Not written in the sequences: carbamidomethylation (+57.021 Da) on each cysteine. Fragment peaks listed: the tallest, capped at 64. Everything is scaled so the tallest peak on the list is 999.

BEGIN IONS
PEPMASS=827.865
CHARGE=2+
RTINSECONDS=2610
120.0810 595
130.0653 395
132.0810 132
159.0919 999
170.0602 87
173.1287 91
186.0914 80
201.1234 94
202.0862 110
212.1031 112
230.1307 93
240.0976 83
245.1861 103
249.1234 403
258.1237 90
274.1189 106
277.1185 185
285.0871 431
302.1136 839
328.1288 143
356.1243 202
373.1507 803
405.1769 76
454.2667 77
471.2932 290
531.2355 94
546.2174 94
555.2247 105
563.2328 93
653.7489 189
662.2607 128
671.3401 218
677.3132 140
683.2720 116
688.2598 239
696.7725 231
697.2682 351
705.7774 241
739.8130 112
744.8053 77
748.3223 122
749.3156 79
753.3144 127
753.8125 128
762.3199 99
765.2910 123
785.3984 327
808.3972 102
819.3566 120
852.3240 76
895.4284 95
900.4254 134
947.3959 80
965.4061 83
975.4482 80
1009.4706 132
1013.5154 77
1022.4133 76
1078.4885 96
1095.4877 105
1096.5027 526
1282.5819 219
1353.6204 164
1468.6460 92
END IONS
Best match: WDAWSNSHHSDSLL
Confidence in the match: near certain
Other contenders: nothing close
Intensity explained: 54% | Backbone bonds with an ion: 11 of 13 | Protein match: Beta-crystallin B3 (CRYBB3, P19141) | Protein positions: 89-102 | Taxon: Bos taurus | Measured neutral mass: 1653.715 Da | Cleavage: one end was not made by the enzyme | Order not fixed by the main ion series: H9-D11
Peak assignments: 159.09 -> imm(W), 173.13 -> internal SL-CO, 201.12 -> internal SL, 230.13 -> internal AW-CO, 245.19 -> y2, 258.12 -> internal AW, 274.12 -> a2, 302.11 -> b2, 373.15 -> b3, 653.75 -> b11-NH3^2+, 662.26 -> b11^2+, 671.34 -> y6, 677.31 -> y12^2+, 696.77 -> b12-H2O^2+, 697.27 -> b12-NH3^2+, 705.78 -> b12^2+, 753.31 -> b13-H2O^2+, 753.81 -> b13-NH3^2+, 762.32 -> b13^2+, 808.40 -> y7, 819.36 -> precursor-NH3^2+, 895.43 -> y8, 1009.47 -> y9, 1078.49 -> y10-H2O, 1096.50 -> y10, 1282.58 -> y11, 1353.62 -> y12, 1468.65 -> y13

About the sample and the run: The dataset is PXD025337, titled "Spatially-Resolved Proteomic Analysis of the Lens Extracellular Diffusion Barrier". The sample under study is from Bos taurus. The sample: material: lens cortex (laser capture microdissected). The proteins underwent trypsin digestion. Instrument and fragmentation method: Q Exactive Plus, HCD.